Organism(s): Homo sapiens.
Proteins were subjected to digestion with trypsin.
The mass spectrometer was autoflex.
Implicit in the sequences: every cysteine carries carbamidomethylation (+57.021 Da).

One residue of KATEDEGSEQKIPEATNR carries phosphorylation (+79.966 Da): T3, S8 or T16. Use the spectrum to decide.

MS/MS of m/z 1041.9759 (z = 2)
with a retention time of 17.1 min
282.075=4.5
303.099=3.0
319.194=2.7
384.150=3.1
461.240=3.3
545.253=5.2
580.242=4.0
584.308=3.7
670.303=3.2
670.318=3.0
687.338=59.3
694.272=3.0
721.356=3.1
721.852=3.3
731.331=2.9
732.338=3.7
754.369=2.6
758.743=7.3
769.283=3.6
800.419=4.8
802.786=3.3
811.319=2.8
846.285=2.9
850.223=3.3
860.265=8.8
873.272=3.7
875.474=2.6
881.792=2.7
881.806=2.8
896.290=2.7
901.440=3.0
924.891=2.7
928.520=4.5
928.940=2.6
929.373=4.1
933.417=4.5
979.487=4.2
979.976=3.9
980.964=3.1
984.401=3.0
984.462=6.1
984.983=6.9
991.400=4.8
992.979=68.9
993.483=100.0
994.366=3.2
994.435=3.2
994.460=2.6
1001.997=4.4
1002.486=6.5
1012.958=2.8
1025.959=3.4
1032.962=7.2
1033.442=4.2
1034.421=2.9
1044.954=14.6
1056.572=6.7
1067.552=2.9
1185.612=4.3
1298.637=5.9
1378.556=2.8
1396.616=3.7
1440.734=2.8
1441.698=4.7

The site of modification is S8; the peptide is KATEDEGS[Phospho]EQKIPEATNR. The signal assigned to b5 at 545.253 and b7 at 731.331 is compatible with S8 and not with T3. Putting the modification on S8 matches y6 at 687.338, y7 at 800.419 and y9 at 1056.572; putting it on T16 does not.

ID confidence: very high, 98%
Peak annotations:
993.483 prec-H3PO4++ iso1
992.979 prec-H3PO4++
687.338 y6
1032.962 prec-H2O++
1056.572 y9
1298.637 b12-H3PO4
545.253 b5
800.419 y7
928.520 y8
1185.612 y10
1033.442 prec-NH3++
929.373 b9-H3PO4
584.308 y10-H2O++
1396.616 b12
461.240 y4
670.318 y6-NH3
731.331 b7
1378.556 b12-H2O
928.940 y17-H3PO4++